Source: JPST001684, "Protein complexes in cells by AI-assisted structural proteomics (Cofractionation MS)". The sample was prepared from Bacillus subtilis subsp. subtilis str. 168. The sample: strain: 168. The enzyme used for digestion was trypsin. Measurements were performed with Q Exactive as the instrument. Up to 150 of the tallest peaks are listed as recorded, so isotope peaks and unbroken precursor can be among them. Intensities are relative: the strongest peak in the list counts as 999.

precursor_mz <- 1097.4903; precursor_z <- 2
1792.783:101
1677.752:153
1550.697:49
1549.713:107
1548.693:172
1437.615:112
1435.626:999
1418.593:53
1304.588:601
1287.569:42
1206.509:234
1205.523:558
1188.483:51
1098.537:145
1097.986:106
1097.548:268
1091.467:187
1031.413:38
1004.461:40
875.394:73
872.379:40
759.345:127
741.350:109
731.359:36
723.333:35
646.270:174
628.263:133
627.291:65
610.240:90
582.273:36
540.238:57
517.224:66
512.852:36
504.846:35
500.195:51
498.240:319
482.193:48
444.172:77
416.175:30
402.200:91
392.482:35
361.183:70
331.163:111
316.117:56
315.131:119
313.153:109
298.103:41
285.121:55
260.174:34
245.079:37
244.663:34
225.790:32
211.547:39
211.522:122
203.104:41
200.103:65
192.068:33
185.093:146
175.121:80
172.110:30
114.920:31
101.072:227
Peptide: TTQADEIMVNSETFEHADR (99%)
Modified residues: none | Molecular formula: C90H140N26O36S | Monoisotopic mass: 2192.9644 Da | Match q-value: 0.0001 | Source protein: Uncharacterized protein YvbT (yvbT, O32254) | Residues: 304-322 | Protein's organism: Bacillus subtilis
Interpreted peaks: 101.072 is imm(Q); 172.110 is int QA-CO; 175.121 is y1; 185.093 is b2-H2O; 200.103 is int QA; 203.104 is b2; 245.079 is int DE; 298.103 is int ADE-H2O; 313.153 is b3-H2O; 315.131 is int QAD; 316.117 is int ADE; 331.163 is b3; 361.183 is y3; 402.200 is b4; 444.172 is int QADE; 498.240 is y4; 500.195 is b5-NH3; 517.224 is b5; 627.291 is y5; 628.263 is b6-H2O; 646.270 is b6; 731.359 is a7; 741.350 is b7-H2O; 759.345 is b7; 872.379 is b8-H2O; 875.394 is y7; 1004.461 is y8; 1091.467 is y9; 1188.483 is y10-NH3; 1205.523 is y10; 1287.569 is y11-NH3; 1304.588 is y11; 1418.593 is y12-NH3; 1435.626 is y12; 1548.693 is y13; 1550.697 is b14-NH3; 1677.752 is y14; 1792.783 is y15